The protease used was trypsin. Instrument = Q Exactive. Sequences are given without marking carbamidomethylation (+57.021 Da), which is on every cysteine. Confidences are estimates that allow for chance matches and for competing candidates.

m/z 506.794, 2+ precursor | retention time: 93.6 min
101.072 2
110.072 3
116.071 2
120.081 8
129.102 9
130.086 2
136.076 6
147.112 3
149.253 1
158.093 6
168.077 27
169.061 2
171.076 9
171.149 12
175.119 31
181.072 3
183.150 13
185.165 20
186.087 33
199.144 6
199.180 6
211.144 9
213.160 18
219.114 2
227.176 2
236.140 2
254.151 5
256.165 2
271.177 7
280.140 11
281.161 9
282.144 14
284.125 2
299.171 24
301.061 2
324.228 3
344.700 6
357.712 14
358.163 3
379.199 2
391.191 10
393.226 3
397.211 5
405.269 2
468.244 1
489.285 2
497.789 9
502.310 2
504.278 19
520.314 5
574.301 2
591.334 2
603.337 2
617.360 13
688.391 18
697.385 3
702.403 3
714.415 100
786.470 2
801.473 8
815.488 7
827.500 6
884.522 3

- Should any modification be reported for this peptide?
  No.

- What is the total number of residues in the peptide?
  Length: 9 residues.

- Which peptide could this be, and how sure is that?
  QGIPLITDR (99%)

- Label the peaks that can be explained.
  101.07  a(1)
158.09  a(2)
168.08  b(2)-H2O
169.06  b(2)-NH3
175.12  y(1)
183.15  int. IP-CO
186.09  b(2)
199.18  int. LI-CO
211.14  int. IP
227.18  int. LI
271.18  a(3)
281.16  b(3)-H2O
282.14  b(3)-NH3
299.17  b(3)
324.23  int. IPL
357.71  y(6)++
379.20  b(4)-NH3
391.19  y(3)
497.79  p-H2O++
504.28  y(4)
617.36  y(5)
697.39  y(6)-NH3
714.42  y(6)
827.50  y(7)
884.52  y(8)

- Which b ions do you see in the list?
  b2 and b3.

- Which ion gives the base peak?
  m/z 714.415 = y(6); the last 6 residues (PLITDR), charge 1+.

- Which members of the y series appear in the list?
  y1, y3, y4, y5, y6, y7 and y8.